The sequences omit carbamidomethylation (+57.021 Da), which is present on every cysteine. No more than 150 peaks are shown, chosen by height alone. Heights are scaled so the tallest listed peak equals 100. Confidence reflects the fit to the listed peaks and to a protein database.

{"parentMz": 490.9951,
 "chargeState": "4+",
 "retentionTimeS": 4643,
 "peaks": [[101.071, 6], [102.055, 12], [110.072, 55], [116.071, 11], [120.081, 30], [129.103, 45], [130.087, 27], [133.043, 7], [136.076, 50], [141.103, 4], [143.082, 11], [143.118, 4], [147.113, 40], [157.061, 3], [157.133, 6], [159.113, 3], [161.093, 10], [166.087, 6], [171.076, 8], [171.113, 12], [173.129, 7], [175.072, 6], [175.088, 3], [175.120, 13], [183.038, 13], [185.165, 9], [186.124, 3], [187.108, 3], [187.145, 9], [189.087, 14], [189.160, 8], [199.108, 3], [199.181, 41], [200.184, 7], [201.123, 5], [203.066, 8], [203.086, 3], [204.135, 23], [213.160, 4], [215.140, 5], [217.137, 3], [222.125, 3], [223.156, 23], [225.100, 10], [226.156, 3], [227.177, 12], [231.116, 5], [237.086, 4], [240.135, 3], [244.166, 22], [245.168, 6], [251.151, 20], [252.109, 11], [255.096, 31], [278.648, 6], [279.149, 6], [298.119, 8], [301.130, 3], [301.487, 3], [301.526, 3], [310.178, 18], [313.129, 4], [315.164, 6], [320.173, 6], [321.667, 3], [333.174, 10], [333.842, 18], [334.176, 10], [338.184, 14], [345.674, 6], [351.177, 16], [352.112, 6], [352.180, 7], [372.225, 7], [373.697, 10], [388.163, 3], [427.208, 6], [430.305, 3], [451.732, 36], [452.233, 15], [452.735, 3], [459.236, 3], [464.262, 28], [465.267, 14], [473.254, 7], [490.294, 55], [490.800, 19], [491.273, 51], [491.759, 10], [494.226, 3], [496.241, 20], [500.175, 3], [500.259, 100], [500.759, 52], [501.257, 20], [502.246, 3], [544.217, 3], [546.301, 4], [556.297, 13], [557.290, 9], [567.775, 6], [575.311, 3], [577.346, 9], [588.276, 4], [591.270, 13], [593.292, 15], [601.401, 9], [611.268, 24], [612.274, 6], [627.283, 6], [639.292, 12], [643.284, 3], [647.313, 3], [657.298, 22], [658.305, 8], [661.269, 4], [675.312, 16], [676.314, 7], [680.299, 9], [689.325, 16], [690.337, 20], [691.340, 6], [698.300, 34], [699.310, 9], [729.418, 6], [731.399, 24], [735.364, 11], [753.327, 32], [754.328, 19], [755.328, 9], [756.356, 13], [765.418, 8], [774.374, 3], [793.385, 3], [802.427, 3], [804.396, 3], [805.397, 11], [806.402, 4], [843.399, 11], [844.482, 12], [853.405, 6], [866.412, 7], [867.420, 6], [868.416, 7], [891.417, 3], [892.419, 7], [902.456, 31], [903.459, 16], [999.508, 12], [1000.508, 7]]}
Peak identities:
mz,ion
110.072,H immonium
129.103,y1-H2O
130.087,y1-NH3
133.043,C(cam) immonium
136.076,Y immonium
147.113,y1
173.129,a2
201.123,b2
301.487,y7+++
310.178,y2
320.173,b3-H2O
333.842,y8+++
334.176,y8+++ M+1
338.184,b3
388.163,int(SHY)
451.732,y7++
452.233,y7++ M+1
452.735,y7++ M+2
500.259,y8++
500.759,y8++ M+1
501.257,y8++ M+2
546.301,y4
588.276,b5
591.270,int(PPCVH)
647.313,a6
657.298,b6-H2O
658.305,b6-H2O M+1
675.312,b6
676.314,b6 M+1
690.337,int(PPCVHV)
691.340,int(PPCVHV) M+1
756.356,int(PCVHVY)
774.374,b7
805.397,y6
806.402,y6 M+1
843.399,b8-H2O
902.456,y7
903.459,y7 M+1
999.508,y8
1000.508,y8 M+1
Shortlist:
* ISHYSSVSTPPCVHVYK [99%]
Error: +0.0 ppm; Bonds covered: 11 of 16; Neutral mass: 1959.951 Da; Residues the ladder does not order: I1-S2, Y4-S5, S8-T9, C12-V13, H14-V15

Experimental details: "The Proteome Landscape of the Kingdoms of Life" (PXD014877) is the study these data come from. Conditions of this sample: organism: Gallus gallus; fraction: high-pH fraction 7. The peptides come from proteins digested with trypsin. MS/MS on Q Exactive, fragmentation by HCD.